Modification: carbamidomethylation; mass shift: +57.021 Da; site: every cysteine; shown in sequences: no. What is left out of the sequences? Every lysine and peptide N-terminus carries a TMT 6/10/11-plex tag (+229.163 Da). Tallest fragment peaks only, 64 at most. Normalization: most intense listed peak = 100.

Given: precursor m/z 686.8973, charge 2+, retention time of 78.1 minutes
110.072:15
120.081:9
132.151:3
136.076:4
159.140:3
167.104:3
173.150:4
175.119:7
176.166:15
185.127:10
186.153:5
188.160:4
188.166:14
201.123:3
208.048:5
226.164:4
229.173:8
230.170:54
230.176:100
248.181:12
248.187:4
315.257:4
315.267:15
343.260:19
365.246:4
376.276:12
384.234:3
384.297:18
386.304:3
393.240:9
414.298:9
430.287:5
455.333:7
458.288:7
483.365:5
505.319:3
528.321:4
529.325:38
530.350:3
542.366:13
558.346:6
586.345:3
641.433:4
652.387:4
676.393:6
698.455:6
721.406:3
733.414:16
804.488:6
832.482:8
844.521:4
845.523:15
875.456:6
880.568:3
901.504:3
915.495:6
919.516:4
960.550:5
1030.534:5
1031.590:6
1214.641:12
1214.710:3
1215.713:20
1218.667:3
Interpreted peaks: y1+ +K at 376.276, y2+ +E at 505.319, y3+ +F at 652.387, y6+ +SQY at 1030.534, b2+ +LS at 430.287, b3+ +Q at 558.346, b4+ +Y at 721.406, a1+ at 315.257, a3+ at 530.350, imm F at 120.081, imm Y at 136.076, tag ion at 230.170
Interpretation: LSQYFEK - very likely, 90%
Molecular formula: C59[13C]8H103N11[15N]2O17; Theoretical neutral mass: 1371.7804 Da; Observed mass: 1371.780 Da

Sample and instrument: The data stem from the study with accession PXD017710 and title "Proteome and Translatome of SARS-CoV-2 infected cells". Source organism: Homo sapiens. Sample details: run type: fraction series; material: cells; fraction: 6. For digestion, trypsin was used. Measured on Q Exactive HF (HCD).